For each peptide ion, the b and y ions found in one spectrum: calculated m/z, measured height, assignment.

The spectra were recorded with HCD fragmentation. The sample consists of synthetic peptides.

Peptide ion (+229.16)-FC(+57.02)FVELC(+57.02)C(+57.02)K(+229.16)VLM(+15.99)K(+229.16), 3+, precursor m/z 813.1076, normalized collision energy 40
376.276, int 0.580 y1
377.239, int 0.610 b1
523.311, int 0.050 y2
537.269, int 0.670 b2
626.880, int 0.010 y6^2
636.395, int 0.070 y3
684.338, int 0.690 b3
735.464, int 0.030 y4
763.437, int 0.070 y8^2
783.406, int 0.580 b4
851.930, int 0.580 b9^2
901.464, int 0.470 b10^2
912.449, int 1.000 b5
958.006, int 0.230 b11^2
1025.533, int 0.430 b6
1031.042, int 0.050 y12^2
1185.563, int 0.230 b7
1345.594, int 0.100 b8

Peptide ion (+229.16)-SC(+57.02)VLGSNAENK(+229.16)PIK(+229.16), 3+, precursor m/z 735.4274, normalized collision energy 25
317.202, int 0.100 b1
376.276, int 0.220 y1
472.339, int 0.160 y4^2
477.233, int 0.070 b2
529.360, int 0.480 y5^2
576.301, int 0.120 b3
586.413, int 0.610 y3
593.882, int 0.050 y6^2
629.400, int 0.080 y7^2
686.422, int 0.050 y8^2
689.385, int 0.170 b4
729.938, int 0.040 y9^2
758.448, int 0.320 y10^2
809.935, int 1.000 b11^2
814.990, int 0.260 y11^2
864.525, int 0.110 y12^2
915.003, int 0.230 b13^2
1057.713, int 0.050 y5
1147.562, int 0.170 b9

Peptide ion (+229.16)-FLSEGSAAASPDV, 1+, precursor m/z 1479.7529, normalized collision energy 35
330.166, int 0.160 y3
377.239, int 0.860 b1
417.198, int 0.050 y4
490.323, int 0.640 b2
577.355, int 0.430 b3
706.397, int 0.490 b4
763.419, int 0.440 b5
850.451, int 0.880 b6
921.488, int 1.000 b7
992.525, int 0.930 b8
1063.562, int 0.430 b9
1150.594, int 0.170 b10

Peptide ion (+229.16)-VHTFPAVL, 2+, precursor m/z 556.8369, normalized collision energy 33
132.102, int 0.030 y1
231.170, int 0.160 y2
302.207, int 0.010 y3
329.239, int 0.060 b1
357.710, int 0.600 b4^2
399.260, int 0.230 y4
406.237, int 0.290 b5^2
441.755, int 1.000 b6^2
466.298, int 0.100 b2
491.290, int 0.080 b7^2
546.329, int 0.010 y5
567.345, int 0.190 b3
714.414, int 0.430 b4
882.503, int 0.090 b6
981.572, int 0.010 b7

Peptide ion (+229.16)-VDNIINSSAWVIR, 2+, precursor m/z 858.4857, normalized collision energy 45
175.119, int 0.840 y1
288.203, int 0.140 y2
329.239, int 0.280 b1
387.271, int 0.080 y3
444.266, int 0.940 b2
558.308, int 1.000 b3
573.351, int 0.090 y4
644.388, int 0.140 y5
671.393, int 0.860 b4
731.420, int 0.080 y6
784.477, int 0.330 b5
818.452, int 0.070 y7
898.520, int 0.160 b6
932.495, int 0.080 y8
985.552, int 0.090 b7
1045.579, int 0.100 y9
1072.584, int 0.090 b8
1143.621, int 0.050 b9
1158.663, int 0.030 y10
1272.706, int 0.130 y11
1387.733, int 0.030 y12

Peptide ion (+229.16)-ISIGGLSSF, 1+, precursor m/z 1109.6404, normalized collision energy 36
166.086, int 0.020 y1
253.118, int 0.020 y2
340.150, int 0.010 y3
343.254, int 0.530 b1
430.286, int 1.000 b2
543.370, int 0.230 b3
600.392, int 0.310 b4
657.413, int 0.520 b5
770.497, int 0.180 b6
857.529, int 0.110 b7
944.561, int 0.040 b8

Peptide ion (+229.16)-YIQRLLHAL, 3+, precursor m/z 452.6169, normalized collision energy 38
132.102, int 0.200 y1
203.139, int 0.120 y2
340.198, int 0.040 y3
393.234, int 0.120 b1
395.742, int 0.520 b4^2
452.284, int 0.420 b5^2
453.282, int 0.040 y4
506.318, int 0.090 b2
508.826, int 1.000 b6^2
577.356, int 0.410 b7^2
612.874, int 0.030 b8^2
634.376, int 0.040 b3
790.477, int 0.020 b4
903.561, int 0.020 b5
1016.645, int 0.050 b6

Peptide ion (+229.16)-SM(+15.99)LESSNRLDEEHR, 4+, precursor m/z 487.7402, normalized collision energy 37
175.119, int 0.400 y1
312.178, int 0.360 y2
317.202, int 0.480 b1
414.866, int 0.010 y10^3
441.220, int 0.090 y3
464.238, int 0.980 b2
477.741, int 0.020 y7^2
534.763, int 0.060 y8^2
570.263, int 0.200 y4
577.322, int 0.340 b3
578.279, int 0.250 y9^2
621.795, int 1.000 y10^2
685.290, int 0.090 y5
686.316, int 0.280 y11^2
689.845, int 0.010 b10^2
706.364, int 0.040 b4
742.858, int 0.030 y12^2
798.374, int 0.090 y6

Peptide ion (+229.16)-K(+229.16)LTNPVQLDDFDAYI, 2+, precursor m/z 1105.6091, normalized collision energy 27
295.165, int 0.030 y2
587.428, int 0.040 b1
620.395, int 0.140 b7^2
676.937, int 0.110 b8^2
700.512, int 0.020 b2
734.450, int 0.240 b9^2
791.964, int 0.340 b10^2
801.560, int 0.030 b3
865.498, int 0.170 b11^2
915.603, int 0.130 b4
923.012, int 0.770 b12^2
958.530, int 1.000 b13^2
971.436, int 0.020 y8
1040.062, int 0.510 b14^2
1099.494, int 0.020 y9
1111.724, int 0.110 b6
1239.782, int 0.070 b7
1295.615, int 0.030 y11
1352.867, int 0.030 b8
1467.894, int 0.020 b9
1582.921, int 0.010 b10

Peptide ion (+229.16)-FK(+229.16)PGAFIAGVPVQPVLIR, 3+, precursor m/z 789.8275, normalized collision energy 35
175.119, int 0.090 y1
288.203, int 0.020 y2
367.752, int 0.070 b2^2
377.239, int 0.040 b1
401.287, int 0.030 y3
444.789, int 0.050 b4^2
461.298, int 0.080 y8^2
480.308, int 0.240 b5^2
500.355, int 0.010 y4
539.343, int 0.020 y10^2
553.842, int 0.580 b6^2
597.408, int 0.210 y5
610.384, int 0.410 b7^2
645.902, int 0.360 b8^2
674.413, int 0.800 b9^2
723.947, int 0.330 b10^2
725.467, int 0.120 y6
734.497, int 0.100 b2
822.008, int 0.020 b12^2
824.535, int 0.080 y7
886.037, int 0.010 b13^2
888.571, int 0.010 b4
921.588, int 1.000 y8
959.608, int 0.050 b5
996.122, int 0.020 y17^2
1020.656, int 0.040 y9
1077.678, int 0.230 y10
1106.676, int 0.140 b6
1148.715, int 0.270 y11
1219.760, int 0.040 b7
1261.799, int 0.080 y12
1290.797, int 0.050 b8
1347.819, int 0.110 b9
1408.867, int 0.030 y13
1446.887, int 0.080 b10
1479.905, int 0.010 y14
1633.979, int 0.090 y16

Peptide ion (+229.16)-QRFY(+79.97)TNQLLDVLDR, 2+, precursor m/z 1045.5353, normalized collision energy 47
175.119, int 1.000 y1
290.146, int 0.110 y2
358.229, int 0.210 b1
403.230, int 0.080 y3
502.298, int 0.500 y4
514.330, int 0.080 b2
617.325, int 0.050 y5
624.292, int 0.150 b7^2
661.398, int 0.020 b3
680.834, int 0.020 b8^2
730.409, int 0.020 y6
794.890, int 0.020 b10^2
843.493, int 0.020 y7
971.552, int 0.010 y8
1119.519, int 0.030 b6
1247.577, int 0.010 b7